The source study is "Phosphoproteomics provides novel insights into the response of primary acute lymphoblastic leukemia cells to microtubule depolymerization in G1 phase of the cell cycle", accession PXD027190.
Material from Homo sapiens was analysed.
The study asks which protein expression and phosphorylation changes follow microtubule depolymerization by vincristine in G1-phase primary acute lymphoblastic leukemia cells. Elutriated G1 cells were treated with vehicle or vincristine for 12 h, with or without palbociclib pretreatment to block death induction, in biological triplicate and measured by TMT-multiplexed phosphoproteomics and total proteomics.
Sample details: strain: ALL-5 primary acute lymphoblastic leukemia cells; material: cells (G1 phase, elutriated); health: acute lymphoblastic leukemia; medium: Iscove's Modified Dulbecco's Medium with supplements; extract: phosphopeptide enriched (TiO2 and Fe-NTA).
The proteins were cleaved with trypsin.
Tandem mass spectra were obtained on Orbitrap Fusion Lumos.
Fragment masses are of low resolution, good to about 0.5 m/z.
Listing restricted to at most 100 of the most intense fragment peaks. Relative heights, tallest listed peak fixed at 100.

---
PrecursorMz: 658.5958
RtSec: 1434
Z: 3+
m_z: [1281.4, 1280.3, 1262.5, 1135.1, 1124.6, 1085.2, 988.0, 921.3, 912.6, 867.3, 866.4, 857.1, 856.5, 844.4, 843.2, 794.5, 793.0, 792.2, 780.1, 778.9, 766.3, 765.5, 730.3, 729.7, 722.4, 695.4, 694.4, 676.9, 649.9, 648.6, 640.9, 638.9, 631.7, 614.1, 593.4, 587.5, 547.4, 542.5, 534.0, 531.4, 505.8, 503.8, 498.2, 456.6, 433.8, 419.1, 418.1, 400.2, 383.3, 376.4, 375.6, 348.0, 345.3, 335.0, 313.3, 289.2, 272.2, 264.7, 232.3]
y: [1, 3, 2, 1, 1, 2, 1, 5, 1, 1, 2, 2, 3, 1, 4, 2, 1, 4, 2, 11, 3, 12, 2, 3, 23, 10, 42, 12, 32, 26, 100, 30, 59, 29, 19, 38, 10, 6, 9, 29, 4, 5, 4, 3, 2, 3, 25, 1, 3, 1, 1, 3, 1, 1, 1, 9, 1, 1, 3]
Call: (+229.16)-NEDS(+79.97)GS(+79.97)ETAYLENR (confidence 0.99)
PTMs: a TMT 6/10/11-plex tag on the N-terminus, phosphorylation on S4 and phosphorylation on S6 | Monoisotopic mass: 1972.7656 Da | Precursor error: +0.0 ppm | Bond coverage: 7 of 13 | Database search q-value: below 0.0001 | Source protein: Coiled-coil domain-containing protein 14 (CCDC14, Q49A88) | Species: Homo sapiens | Observed mass: 1972.766 Da
Assignments:
289.2	y2
348.0	y5^2+
383.3	y6^2+
418.1	y3
419.1	y3 13C
433.8	y7^2+
498.2	y8^2+
505.8	b7-H3PO4^2+
531.4	y4
631.7	b9-H2O^2+
640.9	b9^2+
694.4	y5
695.4	y5 13C
722.4	b10^2+
729.7	b11-H3PO4^2+
765.5	y6
766.3	y6 13C
778.9	b11^2+
866.4	y7
867.3	y7 13C
1280.3	b9
1281.4	b9 13C